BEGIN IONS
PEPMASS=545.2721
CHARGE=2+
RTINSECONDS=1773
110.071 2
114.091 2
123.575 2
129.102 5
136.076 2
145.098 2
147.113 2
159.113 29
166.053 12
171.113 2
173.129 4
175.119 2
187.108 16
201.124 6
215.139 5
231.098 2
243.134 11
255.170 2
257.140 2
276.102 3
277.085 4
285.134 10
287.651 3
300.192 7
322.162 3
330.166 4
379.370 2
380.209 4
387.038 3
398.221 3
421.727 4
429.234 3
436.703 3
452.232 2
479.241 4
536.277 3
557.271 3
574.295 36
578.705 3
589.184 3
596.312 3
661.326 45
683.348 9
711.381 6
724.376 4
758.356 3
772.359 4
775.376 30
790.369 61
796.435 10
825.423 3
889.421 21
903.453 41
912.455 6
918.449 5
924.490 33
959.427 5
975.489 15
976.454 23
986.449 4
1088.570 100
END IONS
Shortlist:
#1 ISNPRDIQM[Oxidation] (0.99)
Mods: oxidation on M9; Formula: C44H76N14O16S; Matched intensity: 28%; Backbone bonds with an ion: 6 of 8; Protein match: ATPase MORC2 (MORC2, Q9Y6X9); Residues the ladder does not order: P4-D6
Labelled peaks: 166.053 is y1; 173.129 is a2; 201.124 is b2; 276.102 is y2-H2O; 277.085 is y2-NH3; 436.703 is y7-NH3++; 683.348 is b6; 711.381 is y6-CH4SO; 758.356 is y6-NH3; 775.376 is y6; 796.435 is b7; 825.423 is y7-CH4SO; 889.421 is y7; 912.455 is y8-CH4SO; 924.490 is b8; 959.427 is y8-NH3; 976.454 is y8

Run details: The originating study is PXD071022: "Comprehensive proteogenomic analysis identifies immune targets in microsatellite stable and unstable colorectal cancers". Organism: Homo sapiens. Recorded for this sample: material: primary tumor tissue (colon); clinical group: gastrointestinal stromal tumor; extract: HLA class I peptides (W6/32 immunoprecipitation). The experiment did not involve protease digestion of the sample. For these measurements the instrument was Orbitrap Ascend.